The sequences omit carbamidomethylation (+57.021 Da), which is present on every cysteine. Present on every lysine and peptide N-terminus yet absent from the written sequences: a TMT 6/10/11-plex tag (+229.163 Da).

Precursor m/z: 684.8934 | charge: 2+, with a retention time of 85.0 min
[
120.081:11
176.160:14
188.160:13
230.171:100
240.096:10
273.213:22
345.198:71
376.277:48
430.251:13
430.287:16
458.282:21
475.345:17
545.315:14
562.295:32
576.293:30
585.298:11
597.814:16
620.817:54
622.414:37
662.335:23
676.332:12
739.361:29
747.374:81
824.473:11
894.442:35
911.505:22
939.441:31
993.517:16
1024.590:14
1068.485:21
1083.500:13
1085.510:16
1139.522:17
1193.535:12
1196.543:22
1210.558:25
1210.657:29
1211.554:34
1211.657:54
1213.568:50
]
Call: DISSDFVK (almost certain)
PTMs: only the fixed ones | Formula: C56[13C]8H103N11[15N]2O19 | Theoretical neutral mass: 1367.7702 Da | Error: +1.5 ppm | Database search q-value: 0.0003 | Source protein: Glycogen debranching enzyme (GDB1, Q06625) | Protein positions: 337-344 | Protein's organism: Saccharomyces cerevisiae | Neutral mass: 1367.772 Da | Order not shown by the fragments: S4-D5
What each peak is:
mz,ion
120.081,imm. F
230.171,whole tag
345.198,b1
376.277,y1
430.287,a2
458.282,b2
475.345,y2
545.315,b3
622.414,y3
747.374,b5
824.473,y5
894.442,b6
911.505,y6
993.517,b7
1024.590,y7

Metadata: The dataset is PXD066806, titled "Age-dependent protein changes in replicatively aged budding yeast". Species of origin: Saccharomyces cerevisiae. Sample details: strain: BY4743 (diploid); material: isolated nuclei. Protease used: trypsin. Measurements were performed with Q Exactive as the instrument.